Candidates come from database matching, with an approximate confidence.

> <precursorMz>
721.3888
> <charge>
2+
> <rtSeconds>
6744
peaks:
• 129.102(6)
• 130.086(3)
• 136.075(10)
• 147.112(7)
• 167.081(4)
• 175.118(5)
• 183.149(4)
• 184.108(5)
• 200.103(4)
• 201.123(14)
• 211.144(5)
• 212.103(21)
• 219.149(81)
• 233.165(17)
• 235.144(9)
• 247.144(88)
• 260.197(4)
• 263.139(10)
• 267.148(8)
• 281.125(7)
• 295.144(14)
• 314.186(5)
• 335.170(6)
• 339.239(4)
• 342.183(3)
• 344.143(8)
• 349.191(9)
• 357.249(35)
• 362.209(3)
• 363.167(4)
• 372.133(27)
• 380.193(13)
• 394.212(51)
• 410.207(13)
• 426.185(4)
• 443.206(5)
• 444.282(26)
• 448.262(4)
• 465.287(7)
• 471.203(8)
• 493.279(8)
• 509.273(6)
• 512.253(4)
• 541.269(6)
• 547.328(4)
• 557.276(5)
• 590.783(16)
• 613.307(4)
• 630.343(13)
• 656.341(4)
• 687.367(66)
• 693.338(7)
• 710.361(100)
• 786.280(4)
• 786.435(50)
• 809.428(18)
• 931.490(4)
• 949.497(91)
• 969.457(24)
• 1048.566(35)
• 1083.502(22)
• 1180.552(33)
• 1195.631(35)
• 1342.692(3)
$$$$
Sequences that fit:
1. VFFVYVGGESPLK (confidence 99%)
Modified residues: none; Calculated mass: 1440.7653 Da; Share of listed intensity explained: 63%; Neutral mass: 1440.763 Da; Residues the ladder does not order: G8-E9
Peak annotations:
y1-H2O: 129.102
y1-NH3: 130.086
imm(Y): 136.075
y1: 147.112
int. PL-CO: 183.149
int. PL: 211.144
a2: 219.149
int. VY-CO: 235.144
b2: 247.144
y2: 260.197
int. VY: 263.139
int. FF-CO: 267.148
int. FF: 295.144
y3-H2O: 339.239
y3: 357.249
int. VYV: 362.209
b3: 394.212
int. FVY: 410.207
y4: 444.282
a4: 465.287
b4: 493.279
int. FVYV: 509.273
int. FFVY: 557.276
y6: 630.343
b5: 656.341
y7: 687.367
y8: 786.435
y9-H2O: 931.490
y9: 949.497
y10: 1048.566
y11: 1195.631
y12: 1342.692

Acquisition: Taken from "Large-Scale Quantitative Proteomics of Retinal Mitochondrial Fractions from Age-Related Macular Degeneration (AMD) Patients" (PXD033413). The sample under study is from Homo sapiens. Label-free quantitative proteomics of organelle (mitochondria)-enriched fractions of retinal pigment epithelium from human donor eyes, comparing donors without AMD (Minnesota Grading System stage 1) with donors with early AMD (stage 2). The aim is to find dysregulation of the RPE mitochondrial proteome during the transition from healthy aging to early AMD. The sample: material: retinal pigment epithelium, organelle-enriched fraction; clinical group: early AMD (Minnesota Grading System stage 2). The proteins had been digested by trypsin. Spectra from Orbitrap Fusion Lumos.